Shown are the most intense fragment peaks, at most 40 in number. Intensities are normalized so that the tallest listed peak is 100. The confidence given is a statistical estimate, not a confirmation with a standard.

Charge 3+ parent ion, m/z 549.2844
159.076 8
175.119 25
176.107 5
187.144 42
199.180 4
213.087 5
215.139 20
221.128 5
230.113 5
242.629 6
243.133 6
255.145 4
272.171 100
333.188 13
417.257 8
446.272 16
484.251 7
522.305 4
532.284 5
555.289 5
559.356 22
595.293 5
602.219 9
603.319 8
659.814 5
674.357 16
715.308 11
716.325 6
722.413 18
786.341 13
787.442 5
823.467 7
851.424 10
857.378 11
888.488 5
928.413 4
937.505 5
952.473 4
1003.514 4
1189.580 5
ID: TLLEGEDTLAADKNR, probability 99%
Molecular formula: C68H116N20O27
Theoretical neutral mass: 1644.8319 Da
Error: -0.3 ppm
Share of listed intensity explained: 33%
Species: Ruegeria pomeroyi
Residues the ladder does not order: T1-L2, G5-E6, K13-N14
Peak assignments: 175.119 y1, 187.144 a2, 215.139 b2, 417.257 y3, 532.284 y4, 595.293 y11(2+), 603.319 y5, 659.814 y12(2+), 674.357 y6, 787.442 y7, 888.488 y8, 1003.514 y9, 1189.580 y11

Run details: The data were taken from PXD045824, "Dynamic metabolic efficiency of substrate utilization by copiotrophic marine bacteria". The study covers Alteromonas macleodii and Ruegeria pomeroyi DSS-3. Experimental condition: strain: DSS-3; material: cells; medium: acetate. Digestion of the proteins employed trypsin. Measured on Orbitrap Fusion.